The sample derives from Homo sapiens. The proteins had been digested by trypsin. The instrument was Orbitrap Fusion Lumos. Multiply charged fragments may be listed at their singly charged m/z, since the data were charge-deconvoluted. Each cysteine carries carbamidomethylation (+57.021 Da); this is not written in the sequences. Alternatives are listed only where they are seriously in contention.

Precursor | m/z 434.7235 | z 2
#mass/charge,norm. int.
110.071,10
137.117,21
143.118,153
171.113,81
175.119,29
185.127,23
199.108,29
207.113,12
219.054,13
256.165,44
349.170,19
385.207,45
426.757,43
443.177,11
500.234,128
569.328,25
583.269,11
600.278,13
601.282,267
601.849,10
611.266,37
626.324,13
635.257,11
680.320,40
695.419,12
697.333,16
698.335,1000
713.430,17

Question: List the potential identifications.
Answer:
* AVPTDEAR(+10.01) 0.99

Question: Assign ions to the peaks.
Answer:
a2 143.12
b2 171.11
y1 185.13
PT internal 199.11
y2 256.17
y3 385.21
PTDE internal 443.18
y4 500.23
y5-H2O 583.27
y5 601.28
y6-H2O 680.32
y6 698.34

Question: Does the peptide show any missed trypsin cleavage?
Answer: No, none.

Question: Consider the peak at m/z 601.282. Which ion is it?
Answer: The peak at m/z 601.282 belongs to y5, i.e. the last 5 residues (TDEAR), charge 1+.